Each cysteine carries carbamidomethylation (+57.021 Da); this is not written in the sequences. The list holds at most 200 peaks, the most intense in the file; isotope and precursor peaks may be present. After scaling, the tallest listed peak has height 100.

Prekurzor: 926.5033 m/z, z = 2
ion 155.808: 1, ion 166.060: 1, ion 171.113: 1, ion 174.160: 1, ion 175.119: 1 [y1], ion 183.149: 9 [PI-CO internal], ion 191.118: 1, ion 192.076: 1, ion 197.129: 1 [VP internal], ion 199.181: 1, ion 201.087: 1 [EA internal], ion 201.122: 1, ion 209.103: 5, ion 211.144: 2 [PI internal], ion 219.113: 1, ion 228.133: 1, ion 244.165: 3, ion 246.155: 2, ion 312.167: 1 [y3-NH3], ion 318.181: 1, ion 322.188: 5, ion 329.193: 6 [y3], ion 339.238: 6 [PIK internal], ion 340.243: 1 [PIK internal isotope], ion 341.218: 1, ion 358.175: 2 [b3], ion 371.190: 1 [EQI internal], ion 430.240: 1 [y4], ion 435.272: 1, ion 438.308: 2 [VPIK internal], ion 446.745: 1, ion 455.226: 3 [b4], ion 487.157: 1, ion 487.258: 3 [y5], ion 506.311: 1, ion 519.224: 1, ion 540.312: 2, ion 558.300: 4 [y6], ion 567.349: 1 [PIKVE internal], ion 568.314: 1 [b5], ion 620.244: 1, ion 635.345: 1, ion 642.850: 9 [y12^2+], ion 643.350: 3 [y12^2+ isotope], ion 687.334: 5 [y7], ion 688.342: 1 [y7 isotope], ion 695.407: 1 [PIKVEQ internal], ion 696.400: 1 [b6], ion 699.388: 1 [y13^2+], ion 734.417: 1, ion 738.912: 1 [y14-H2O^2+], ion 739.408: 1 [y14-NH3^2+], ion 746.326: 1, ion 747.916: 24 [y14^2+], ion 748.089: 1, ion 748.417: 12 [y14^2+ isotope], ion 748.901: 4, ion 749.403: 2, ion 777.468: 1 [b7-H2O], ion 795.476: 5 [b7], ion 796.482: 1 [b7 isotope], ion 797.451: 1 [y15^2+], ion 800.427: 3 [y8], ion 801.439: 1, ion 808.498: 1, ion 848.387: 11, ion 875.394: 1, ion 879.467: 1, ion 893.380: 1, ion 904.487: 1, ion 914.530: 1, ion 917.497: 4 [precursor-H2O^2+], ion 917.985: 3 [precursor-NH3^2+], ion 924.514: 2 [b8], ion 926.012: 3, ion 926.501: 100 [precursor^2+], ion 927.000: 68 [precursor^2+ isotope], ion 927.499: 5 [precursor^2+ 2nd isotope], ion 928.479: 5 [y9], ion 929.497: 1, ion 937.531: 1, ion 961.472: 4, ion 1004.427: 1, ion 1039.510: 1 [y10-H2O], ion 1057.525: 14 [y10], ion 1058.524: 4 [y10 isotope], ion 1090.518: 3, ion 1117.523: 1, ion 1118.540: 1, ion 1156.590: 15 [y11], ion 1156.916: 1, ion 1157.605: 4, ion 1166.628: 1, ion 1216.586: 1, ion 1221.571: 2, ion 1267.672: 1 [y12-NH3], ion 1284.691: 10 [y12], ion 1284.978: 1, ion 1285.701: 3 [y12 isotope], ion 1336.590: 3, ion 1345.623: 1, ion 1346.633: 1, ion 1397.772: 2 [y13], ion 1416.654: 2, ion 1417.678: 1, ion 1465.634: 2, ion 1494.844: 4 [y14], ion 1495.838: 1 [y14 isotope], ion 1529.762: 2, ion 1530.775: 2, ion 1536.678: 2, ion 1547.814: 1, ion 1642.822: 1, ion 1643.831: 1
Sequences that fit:
1) [Gln->pyro-Glu]-QFVPIKVEQIEAGTPGR [99%]
PTMs: cyclisation to pyroglutamate on the N-terminus
Molecular formula: C84H134N22O25
Calculated mass: 1850.9890 Da
Mass error: +1.6 ppm
Precursor neutral mass: 1850.992 Da
Looks chimeric with: VAFAEDMELPENFDAR (2+, m/z 927.42): b2 171.11, y2 246.16, b3 318.18, y7 848.39, y8 961.47, y9 1090.52

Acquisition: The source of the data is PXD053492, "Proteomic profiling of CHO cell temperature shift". Species sampled: Cricetulus griseus. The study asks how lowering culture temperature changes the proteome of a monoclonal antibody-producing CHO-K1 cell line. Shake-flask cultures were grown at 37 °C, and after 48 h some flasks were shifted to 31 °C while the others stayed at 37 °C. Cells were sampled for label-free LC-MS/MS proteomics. Cleavage enzyme: trypsin. Instrument = Orbitrap Eclipse; fragmentation = HCD.